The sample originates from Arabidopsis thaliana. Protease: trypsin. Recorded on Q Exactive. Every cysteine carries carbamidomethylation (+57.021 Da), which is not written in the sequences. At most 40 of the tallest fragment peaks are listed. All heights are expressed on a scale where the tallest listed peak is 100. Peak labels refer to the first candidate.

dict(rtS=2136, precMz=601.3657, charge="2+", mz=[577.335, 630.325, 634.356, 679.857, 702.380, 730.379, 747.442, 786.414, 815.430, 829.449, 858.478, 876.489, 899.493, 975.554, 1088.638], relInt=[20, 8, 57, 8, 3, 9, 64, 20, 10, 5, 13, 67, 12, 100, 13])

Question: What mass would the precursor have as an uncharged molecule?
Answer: The neutral mass is 1200.717 Da, from (m/z − 1.00728) × 2.

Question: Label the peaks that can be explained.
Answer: y5 at 577.335; y6 +G at 634.356; y7 +L at 747.442; y8 +E at 876.489; y9 +V at 975.554; y10 +L at 1088.638; y8-H2O at 858.478

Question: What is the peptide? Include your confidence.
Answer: {"LLVELGPAYVK": "confident"}

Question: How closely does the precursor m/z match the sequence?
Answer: The m/z should be 601.3632 in theory, so the error is +4.2 ppm.

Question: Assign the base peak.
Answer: The peak at m/z 975.554 is y9: the last 9 residues (VELGPAYVK), charge 1+.

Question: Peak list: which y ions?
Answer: y5, y6, y7, y8, y9 and y10.